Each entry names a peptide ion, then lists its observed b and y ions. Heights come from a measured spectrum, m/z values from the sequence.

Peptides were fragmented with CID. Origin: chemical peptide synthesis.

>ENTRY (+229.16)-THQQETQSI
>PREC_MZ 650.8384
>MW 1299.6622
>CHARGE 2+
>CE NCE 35
#ProductMz	Relative	assignment
331.218	0.020	b1
347.193	0.020	y3
362.701	0.040	b4(2+)
427.222	0.170	b5(2+)
448.240	0.060	y4
468.277	0.260	b2
477.746	0.160	b6(2+)
541.775	0.920	b7(2+)
577.283	0.130	y5
585.291	1.000	b8(2+)
596.335	0.150	b3
705.341	0.010	y6
724.394	0.140	b4
833.400	0.040	y7
853.437	0.240	b5
954.484	0.180	b6
970.459	0.010	y8
1082.543	0.010	b7

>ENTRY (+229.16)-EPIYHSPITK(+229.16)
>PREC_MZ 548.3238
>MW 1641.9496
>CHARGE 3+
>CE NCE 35
#ProductMz	Relative	assignment
344.234	0.160	y4(2+)
359.213	0.080	b1
376.276	0.090	y1
387.750	0.110	y5(2+)
435.240	0.470	b5(2+)
456.266	0.100	b2
477.323	0.280	y2
478.756	1.000	b6(2+)
527.282	0.150	b7(2+)
537.811	0.030	y7(2+)
569.350	0.100	b3
583.824	0.100	b8(2+)
590.407	0.100	y3
634.348	0.140	b9(2+)
642.879	0.070	y9(2+)
687.460	0.900	y4
732.413	0.350	b4
774.492	0.190	y5
869.472	0.080	b5
956.504	0.100	b6

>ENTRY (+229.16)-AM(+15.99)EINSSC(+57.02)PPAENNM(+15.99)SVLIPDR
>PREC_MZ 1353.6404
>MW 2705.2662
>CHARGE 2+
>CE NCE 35
#ProductMz	Relative	assignment
387.199	0.200	y3
500.283	0.133	y4
577.285	0.067	b3
613.367	0.200	y5
690.369	0.133	b4
712.435	0.133	y6
799.467	0.133	y7
804.412	0.200	b5
891.444	0.133	b6
946.503	0.133	y8
978.476	0.267	b7
1008.959	0.333	y18(2+)
1060.546	0.200	y9
1130.023	0.067	y20(2+)
1138.507	0.800	b8
1174.589	0.267	y10
1235.560	0.067	b9
1303.631	0.333	y11
1403.650	0.133	b11
1471.721	0.133	y13
1532.692	0.200	b12
1568.774	1.000	y14
1646.735	0.133	b13
1728.804	0.133	y15
1760.778	0.067	b14
1815.836	0.067	y16
1902.868	0.133	y17

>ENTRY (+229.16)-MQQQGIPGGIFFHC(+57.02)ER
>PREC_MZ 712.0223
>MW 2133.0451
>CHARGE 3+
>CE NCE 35
#ProductMz	Relative	assignment
301.129	0.020	y4(2+)
361.211	0.030	b1
374.663	0.010	y5(2+)
448.198	0.040	y6(2+)
464.192	0.040	y3
489.269	0.040	b2
504.740	0.010	y7(2+)
533.250	0.020	y8(2+)
561.761	0.010	y9(2+)
601.251	0.070	y4
610.287	1.000	y10(2+)
617.328	0.070	b3
666.830	0.030	y11(2+)
695.340	0.030	y12(2+)
745.386	0.150	b4
748.320	0.060	y5
802.408	0.280	b5
835.937	0.020	b13(2+)
887.428	0.040	y15(2+)
895.388	0.110	y6
915.492	0.480	b6
980.474	0.020	b15(2+)
1008.472	0.010	y7
1065.493	0.010	y8
1122.515	0.020	y9
1126.588	0.010	b9
1219.568	0.360	y10